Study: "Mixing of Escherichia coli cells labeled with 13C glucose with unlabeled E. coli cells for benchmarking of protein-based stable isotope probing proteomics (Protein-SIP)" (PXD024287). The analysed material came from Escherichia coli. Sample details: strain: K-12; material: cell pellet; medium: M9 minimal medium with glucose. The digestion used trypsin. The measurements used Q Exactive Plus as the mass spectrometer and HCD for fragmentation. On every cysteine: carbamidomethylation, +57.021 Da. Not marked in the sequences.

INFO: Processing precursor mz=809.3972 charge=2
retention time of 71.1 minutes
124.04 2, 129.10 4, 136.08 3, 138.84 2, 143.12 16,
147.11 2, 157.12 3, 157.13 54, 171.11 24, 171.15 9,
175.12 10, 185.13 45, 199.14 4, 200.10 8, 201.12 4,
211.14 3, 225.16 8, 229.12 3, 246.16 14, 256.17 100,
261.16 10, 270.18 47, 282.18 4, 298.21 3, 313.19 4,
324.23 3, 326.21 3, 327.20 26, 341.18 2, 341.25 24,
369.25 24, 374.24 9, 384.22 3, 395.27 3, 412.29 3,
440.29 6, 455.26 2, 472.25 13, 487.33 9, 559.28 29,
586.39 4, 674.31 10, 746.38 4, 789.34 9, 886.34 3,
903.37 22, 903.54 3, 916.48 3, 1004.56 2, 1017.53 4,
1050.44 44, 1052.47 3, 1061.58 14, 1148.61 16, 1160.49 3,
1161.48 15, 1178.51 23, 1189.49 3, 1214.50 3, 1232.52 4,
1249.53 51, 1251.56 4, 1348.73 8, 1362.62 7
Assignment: AIAIAQFNDDSPEAR (99%)
Chemical formula: C69H108N20O25
Matched intensity: 59%
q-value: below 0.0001
From protein: Protein SopA (sopA, P62557)
Position in protein: 20-34
Taxon: Escherichia coli
Neutral mass: 1616.780 Da
Stretches of unproven order: A1-I2, P12-E13
Annotation: {"b3": 256.17, "a2": 157.13, "b2": 185.13, "y9": 1050.44, "y5": 559.28, "b4": 369.25, "a4": 341.25, "y10": 1178.51, "y8": 903.37, "y10-NH3": 1161.48, "y2": 246.16, "y4": 472.25, "y1": 175.12, "y6": 674.31, "y7": 789.34, "internal AQ": 200.10, "y12": 1362.62, "b5": 440.29, "internal IAQ": 313.19, "y11-NH3": 1232.52, "y10-H2O": 1160.49, "internal IAI": 298.21, "internal AIAQ": 384.22, "y8-NH3": 886.34, "a5": 412.29}